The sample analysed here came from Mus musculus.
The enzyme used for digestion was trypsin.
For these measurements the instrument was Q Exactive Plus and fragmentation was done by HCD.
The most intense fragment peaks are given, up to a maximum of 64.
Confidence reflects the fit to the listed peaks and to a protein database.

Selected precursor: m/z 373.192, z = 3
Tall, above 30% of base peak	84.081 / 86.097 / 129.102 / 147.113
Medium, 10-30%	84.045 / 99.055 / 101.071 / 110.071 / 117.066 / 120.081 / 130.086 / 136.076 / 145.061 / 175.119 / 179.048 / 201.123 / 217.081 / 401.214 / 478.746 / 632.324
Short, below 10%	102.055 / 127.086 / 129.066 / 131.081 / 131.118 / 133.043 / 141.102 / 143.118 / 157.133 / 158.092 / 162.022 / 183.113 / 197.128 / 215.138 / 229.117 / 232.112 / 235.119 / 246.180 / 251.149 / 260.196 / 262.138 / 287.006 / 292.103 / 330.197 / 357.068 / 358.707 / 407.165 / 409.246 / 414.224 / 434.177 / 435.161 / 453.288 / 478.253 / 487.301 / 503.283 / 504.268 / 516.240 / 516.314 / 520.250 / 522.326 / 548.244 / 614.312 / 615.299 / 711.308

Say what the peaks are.
  147.113 y1
  246.180 y2
  409.246 y3
  522.326 y4
  330.197 y5++
  358.707 y6++
  145.061 b2
  129.102 y1-H2O
  130.086 y1-NH3
  414.224 y7-H2O++
  478.253 y8-H2O++
  478.746 y8-NH3++
  117.066 a2
  84.045 imm(E-H2O)
  84.081 imm(K-NH3)
  86.097 imm(L/I)
  101.071 imm(Q)
  102.055 imm(E)
  110.071 imm(H)
  136.076 imm(Y)

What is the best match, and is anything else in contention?
1) GSQEGHIYVK [high, 99%]

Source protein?
Opalin (Opalin, Q7M750), residues 99 to 108.